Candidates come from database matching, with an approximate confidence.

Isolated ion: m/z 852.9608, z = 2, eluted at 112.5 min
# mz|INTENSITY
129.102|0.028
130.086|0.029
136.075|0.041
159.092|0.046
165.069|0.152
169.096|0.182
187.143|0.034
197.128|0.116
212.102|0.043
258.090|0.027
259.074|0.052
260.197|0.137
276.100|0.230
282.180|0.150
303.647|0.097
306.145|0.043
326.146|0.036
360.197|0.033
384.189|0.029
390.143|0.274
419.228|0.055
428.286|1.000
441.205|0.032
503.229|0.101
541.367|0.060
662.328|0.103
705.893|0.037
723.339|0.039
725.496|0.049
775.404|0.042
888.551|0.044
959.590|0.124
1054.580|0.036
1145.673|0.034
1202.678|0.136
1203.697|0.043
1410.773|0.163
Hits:
  M[+15.9949]QNLGWAYALIPAIK (0.99)
Calculated mass: 1703.9069 Da | Error: +0.1 ppm | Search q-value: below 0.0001 | Source protein: PTS mannose/fructose/sorbose transporter family subunit IID (IGS65_009085, A0AAX1K2R3) | Residues: 31-45 | Taxon: Streptococcus mutans
Interpreted peaks: 428.29 [y4+], 390.14 [b3+], 276.10 [b2+], 169.10 [internal-PA], 282.18 [internal-IPA], 260.20 [y2+], 1202.68 [y11+], 959.59 [y9+], 503.23 [b4+], 541.37 [y5+], 419.23 [internal-AYAL], 259.07 [b2-NH3+], 725.50 [y7+], 159.09 [immonium W], 888.55 [y8+], 306.15 [internal-AYA], 212.10 [b2-CH4SO+], 136.08 [immonium Y], 326.15 [b3-CH4SO+], 1145.67 [y10+], 130.09 [y1-NH3+], 129.10 [y1-H2O+], 258.09 [b2-H2O+]

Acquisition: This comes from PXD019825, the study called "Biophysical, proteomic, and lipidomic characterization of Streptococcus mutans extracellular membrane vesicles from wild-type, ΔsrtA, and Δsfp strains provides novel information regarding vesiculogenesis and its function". The analysed material came from Streptococcus mutans serotype C. Peptides were generated by digestion with trypsin. The mass spectrometer used for acquisition was Q Exactive HF.